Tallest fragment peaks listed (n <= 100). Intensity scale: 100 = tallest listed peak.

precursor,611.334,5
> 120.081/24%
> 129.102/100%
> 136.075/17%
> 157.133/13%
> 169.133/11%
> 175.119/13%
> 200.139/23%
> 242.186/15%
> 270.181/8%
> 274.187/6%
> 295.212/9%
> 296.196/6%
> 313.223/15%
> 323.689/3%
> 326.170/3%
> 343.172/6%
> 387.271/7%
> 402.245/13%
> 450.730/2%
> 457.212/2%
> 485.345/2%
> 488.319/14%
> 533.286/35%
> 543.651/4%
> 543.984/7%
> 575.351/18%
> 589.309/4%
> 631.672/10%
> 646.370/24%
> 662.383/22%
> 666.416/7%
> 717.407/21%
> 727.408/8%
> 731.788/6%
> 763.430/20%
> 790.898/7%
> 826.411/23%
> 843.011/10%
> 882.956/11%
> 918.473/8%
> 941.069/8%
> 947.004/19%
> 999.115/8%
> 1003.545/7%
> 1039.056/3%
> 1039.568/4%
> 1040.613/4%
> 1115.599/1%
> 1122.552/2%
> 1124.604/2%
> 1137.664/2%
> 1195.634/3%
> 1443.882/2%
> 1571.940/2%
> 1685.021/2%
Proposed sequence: LKPDIMIVHGDRFDALALATSAALMNIR
Conf.: 0.90
Runners-up: -
Monoisotopic mass: 3051.6362 Da
Cleavages seen: 9 of 27
Organism: Homo sapiens
Residues the ladder does not order: L1-K2, P3-A17, T20-A22, N26-I27
Matched peaks: y1 = 175.119, y3 = 402.245, y4 = 533.286, y5 = 646.370, y5++ = 323.689, y6 = 717.407, b2 = 242.186, b17++ = 947.004, b17+++ = 631.672, b18++ = 1003.545, b19++ = 1039.056, b23-NH3++ = 1195.634, internal PDI = 326.170, internal PDIM = 457.212, imm. F = 120.081

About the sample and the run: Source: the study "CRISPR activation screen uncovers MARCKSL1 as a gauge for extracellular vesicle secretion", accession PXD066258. The specimen is from Homo sapiens. The study asks how cells balance plasma membrane budding and late endosome fusion in extracellular vesicle release, following up a CRISPRa screen that identified MARCKSL1 as a regulator of CD63 surface display. These runs are gel bands from TurboID proximity biotinylation pull-downs used to find MARCKSL1 interaction partners in human cells. The protease here was trypsin. The fragments were produced by HCD.